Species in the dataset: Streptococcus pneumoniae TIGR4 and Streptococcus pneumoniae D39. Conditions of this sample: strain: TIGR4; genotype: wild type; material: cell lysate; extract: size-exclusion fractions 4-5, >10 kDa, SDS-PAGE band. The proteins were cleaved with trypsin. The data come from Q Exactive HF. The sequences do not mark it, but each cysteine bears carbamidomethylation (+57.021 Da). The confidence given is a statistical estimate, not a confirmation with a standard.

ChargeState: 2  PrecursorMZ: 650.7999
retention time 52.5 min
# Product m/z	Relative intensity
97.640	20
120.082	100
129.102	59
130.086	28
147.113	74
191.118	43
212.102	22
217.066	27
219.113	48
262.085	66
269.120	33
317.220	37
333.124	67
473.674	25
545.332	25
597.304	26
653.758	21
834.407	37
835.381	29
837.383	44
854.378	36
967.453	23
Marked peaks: 147.113 y1 +K; 317.220 y3 +GI; 545.332 y5 +EV; 834.407 y7 +CE; 219.113 b2 +FA; 129.102 y1-H2O; 130.086 y1-NH3; 191.118 a2; 120.082 F immonium
Possible sequences:
- FATM(ox)CEEVGIK 99%
Elemental formula: C55H89N13O19S2; Calculated monoisotopic mass: 1299.5839 Da; Error: +1.0 ppm; Explained intensity: 51%; Bonds covered: 5 of 10; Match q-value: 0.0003; Source protein: Biotin carboxylase (accC, A0A0H2ZNI3); Protein positions: 91-101; Protein's organism: Streptococcus pneumoniae; Observed mass: 1299.585 Da